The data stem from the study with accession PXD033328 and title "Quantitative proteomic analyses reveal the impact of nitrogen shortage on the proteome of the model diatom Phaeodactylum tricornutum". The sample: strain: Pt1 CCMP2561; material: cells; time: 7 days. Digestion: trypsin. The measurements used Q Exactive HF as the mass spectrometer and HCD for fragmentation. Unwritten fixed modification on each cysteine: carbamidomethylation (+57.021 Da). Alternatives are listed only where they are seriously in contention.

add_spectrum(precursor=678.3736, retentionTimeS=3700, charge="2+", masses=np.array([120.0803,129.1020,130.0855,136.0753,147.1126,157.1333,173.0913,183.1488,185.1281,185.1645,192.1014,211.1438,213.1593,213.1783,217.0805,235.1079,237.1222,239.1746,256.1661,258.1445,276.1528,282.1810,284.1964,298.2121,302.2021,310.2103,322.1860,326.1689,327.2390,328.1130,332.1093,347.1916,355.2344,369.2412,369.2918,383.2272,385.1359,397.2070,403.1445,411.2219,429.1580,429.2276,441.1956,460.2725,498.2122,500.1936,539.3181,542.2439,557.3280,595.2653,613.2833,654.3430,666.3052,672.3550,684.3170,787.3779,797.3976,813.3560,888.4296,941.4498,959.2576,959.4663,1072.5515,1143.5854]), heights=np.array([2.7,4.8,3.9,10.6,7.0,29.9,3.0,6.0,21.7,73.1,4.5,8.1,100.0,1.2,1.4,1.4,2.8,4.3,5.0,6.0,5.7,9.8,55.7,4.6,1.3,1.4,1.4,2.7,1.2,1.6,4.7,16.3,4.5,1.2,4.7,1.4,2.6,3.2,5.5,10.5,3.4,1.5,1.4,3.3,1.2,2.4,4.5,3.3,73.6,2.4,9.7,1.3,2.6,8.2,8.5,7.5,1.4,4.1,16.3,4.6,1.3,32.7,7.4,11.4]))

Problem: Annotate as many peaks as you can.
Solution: [(147.11, "y1 +K"), (276.15, "y2 +E"), (347.19, "y3 +A"), (460.27, "y4 +L"), (557.33, "y5 +P"), (672.36, "y6 +D"), (787.38, "y7 +D"), (888.43, "y8 +T"), (959.47, "y9 +A"), (1072.55, "y10 +I"), (1143.59, "y11 +A"), (213.16, "b2 +VL"), (284.20, "b3 +A"), (129.10, "y1-H2O"), (130.09, "y1-NH3"), (258.14, "y2-H2O"), (539.32, "y5-H2O"), (654.34, "y6-H2O"), (941.45, "y9-H2O"), (185.16, "a2"), (157.13, "LA-CO internal"), (173.09, "AT internal"), (183.15, "PL-CO internal"), (185.13, "LA internal"), (211.14, "PL internal"), (217.08, "TD internal"), (256.17, "AIA internal"), (282.18, "PLA internal"), (298.21, "LAI internal"), (326.17, "DPL internal"), (328.11, "DDP internal"), (332.11, "TDD internal"), (397.21, "DPLA internal"), (403.14, "ATDD internal"), (411.22, "PLAE internal"), (429.16, "TDDP internal"), (441.20, "DDPL internal")]

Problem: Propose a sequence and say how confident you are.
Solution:
- VLAIATDDPLAEK	99%

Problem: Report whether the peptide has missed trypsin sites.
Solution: No missed cleavages.